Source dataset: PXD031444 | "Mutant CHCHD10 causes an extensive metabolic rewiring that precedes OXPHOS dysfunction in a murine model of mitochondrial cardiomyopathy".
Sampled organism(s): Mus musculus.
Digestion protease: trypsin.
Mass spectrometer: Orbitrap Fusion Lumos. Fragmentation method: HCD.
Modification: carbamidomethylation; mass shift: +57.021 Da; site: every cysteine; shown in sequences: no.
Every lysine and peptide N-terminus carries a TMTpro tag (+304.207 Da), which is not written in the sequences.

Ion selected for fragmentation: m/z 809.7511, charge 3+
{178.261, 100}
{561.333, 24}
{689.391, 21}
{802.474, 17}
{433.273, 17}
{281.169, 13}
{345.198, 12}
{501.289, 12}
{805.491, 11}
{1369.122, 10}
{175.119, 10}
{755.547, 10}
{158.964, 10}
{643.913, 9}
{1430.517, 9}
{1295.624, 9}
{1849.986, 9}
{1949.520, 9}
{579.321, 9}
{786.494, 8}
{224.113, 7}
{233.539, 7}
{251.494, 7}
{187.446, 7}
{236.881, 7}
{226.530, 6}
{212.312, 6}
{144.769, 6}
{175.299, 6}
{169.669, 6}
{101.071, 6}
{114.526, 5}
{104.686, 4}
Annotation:
101.071 → Imm-Q
175.119 → y(1)
433.273 → b(1)
561.333 → b(2)
579.321 → y(4)
689.391 → b(3)
802.474 → b(4)
805.491 → y(6)
1295.624 → y(10)
Matches:
1) QQQIQAMDEMDILQYIR (prob. 99%)
Theoretical neutral mass: 2426.2259 Da
Share of listed intensity explained: 30%
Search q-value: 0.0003
Protein match: HCLS1-binding protein 3 (Hs1bp3, Q3TC93)
Protein positions: 366-382
Species: Mus musculus